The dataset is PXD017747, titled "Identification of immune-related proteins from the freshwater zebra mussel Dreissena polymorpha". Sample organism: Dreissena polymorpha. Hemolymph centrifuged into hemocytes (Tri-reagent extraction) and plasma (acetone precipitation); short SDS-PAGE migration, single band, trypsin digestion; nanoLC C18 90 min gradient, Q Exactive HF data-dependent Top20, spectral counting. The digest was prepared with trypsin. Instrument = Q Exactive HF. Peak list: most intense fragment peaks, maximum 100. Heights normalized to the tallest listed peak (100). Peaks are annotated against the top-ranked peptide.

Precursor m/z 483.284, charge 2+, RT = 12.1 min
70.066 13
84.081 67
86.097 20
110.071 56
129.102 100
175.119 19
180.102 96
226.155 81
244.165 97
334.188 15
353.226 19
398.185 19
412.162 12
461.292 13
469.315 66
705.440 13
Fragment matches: 244.17 (y2); 469.32 (y4); 705.44 (y6); 353.23 (y6^2); 398.19 (b3); 129.10 (y1-H2O); 226.16 (y2-H2O); 334.19 (b3-CH4SO); 70.07 (immonium P); 84.08 (immonium K-NH3); 86.10 (immonium L/I); 110.07 (immonium H)
ID: LM[+15.9949]HVPKPK (99%)
PTMs: oxidation on M2
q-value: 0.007
Organism: Dreissena polymorpha
Neutral mass: 964.553 Da